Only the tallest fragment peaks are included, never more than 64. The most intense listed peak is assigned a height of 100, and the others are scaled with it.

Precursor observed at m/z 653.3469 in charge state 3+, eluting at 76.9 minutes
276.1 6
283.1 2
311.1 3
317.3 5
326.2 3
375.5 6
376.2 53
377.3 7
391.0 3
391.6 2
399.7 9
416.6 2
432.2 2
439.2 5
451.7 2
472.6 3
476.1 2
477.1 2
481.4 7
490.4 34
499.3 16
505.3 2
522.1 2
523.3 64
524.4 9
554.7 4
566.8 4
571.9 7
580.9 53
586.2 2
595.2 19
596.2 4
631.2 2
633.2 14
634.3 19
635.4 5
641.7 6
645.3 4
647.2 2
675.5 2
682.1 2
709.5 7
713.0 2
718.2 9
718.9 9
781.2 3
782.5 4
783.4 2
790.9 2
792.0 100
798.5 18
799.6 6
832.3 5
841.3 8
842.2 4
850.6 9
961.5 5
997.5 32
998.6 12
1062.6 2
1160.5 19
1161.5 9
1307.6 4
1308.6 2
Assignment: (+229.16)-AMYPGTFYFQFK(+229.16)
Confidence in the match: 0.99
Alternatives: none
Modifications: a TMT 6/10/11-plex tag on the N-terminus and a TMT 6/10/11-plex tag on K12
Chemical formula: C91[13C]8H138N16[15N]2O21S
Calculated mass: 1957.0214 Da
Precursor error: -1.3 ppm
Bond coverage: 8 of 11
Protein match: DNA dC->dU-editing enzyme APOBEC-3C (APOBEC3C, Q9NRW3)
Protein positions: 11-22
Order not shown by the fragments: A1-M2, P4-T6
Assigned peaks:
* 326.2 = y3^2
* 376.2 = y1
* 377.3 = y1 13C
* 399.7 = y4^2
* 416.6 = b6-18^2
* 432.2 = b2
* 481.4 = y5^2
* 490.4 = b7-18^2
* 499.3 = b7^2
* 505.3 = y2-18
* 523.3 = y2
* 524.4 = y2 13C
* 554.7 = y6^2
* 571.9 = b8-18^2
* 580.9 = b8^2
* 595.2 = b3
* 634.3 = y3-17 or y8^2
* 645.3 = b9-18^2
* 709.5 = b10-18^2
* 718.2 = b10^2
* 792.0 = b11^2
* 798.5 = y4
* 799.6 = y4 13C
* 961.5 = y5
* 997.5 = b7
* 998.6 = b7 13C
* 1160.5 = b8
* 1161.5 = b8 13C
* 1307.6 = b9
* 1308.6 = b9 13C

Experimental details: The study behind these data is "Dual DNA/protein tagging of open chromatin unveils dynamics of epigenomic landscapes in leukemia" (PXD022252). The origin of the sample is Homo sapiens. Conditions of this sample: material: nuclear lysate; extract: streptavidin enrichment of biotin-tagged chromatin proteins. Cleaved with trypsin. Fragmentation was carried out by CID, with LTQ Orbitrap as the instrument. Fragment m/z values are accurate only to about 0.5.